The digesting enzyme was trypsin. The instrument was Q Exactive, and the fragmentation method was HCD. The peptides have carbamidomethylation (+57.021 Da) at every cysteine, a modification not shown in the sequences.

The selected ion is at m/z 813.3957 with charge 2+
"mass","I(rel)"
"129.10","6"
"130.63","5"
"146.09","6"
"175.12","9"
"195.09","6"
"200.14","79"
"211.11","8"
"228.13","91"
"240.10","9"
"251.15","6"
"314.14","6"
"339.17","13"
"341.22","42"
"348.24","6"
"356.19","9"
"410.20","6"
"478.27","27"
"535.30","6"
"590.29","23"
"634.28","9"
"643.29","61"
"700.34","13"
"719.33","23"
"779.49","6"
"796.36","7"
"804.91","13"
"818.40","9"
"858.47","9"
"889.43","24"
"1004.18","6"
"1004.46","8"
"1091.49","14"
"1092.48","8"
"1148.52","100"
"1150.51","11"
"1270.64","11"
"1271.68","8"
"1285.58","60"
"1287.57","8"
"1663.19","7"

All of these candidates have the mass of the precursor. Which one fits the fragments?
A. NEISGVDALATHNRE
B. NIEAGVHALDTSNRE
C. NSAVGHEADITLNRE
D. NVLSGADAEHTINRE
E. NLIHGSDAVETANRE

E, peptide NLIHGSDAVETANRE. Matched ions (b and y): 0 for A, 1 for B, 0 for C, 0 for D and 13 for E.

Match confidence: high
Labelled peaks: HG internal = 195.09, a2 = 200.14, b2-NH3 = 211.11, b2 = 228.13, IH internal = 251.15, b3 = 341.22, b4 = 478.27, b5 = 535.30, y5 = 590.29, y12-H2O++ = 634.28, y12++ = 643.29, y6 = 719.33, y7 = 818.40, y8 = 889.43, y9 = 1004.46, y10 = 1091.49, y11 = 1148.52, y12 = 1285.58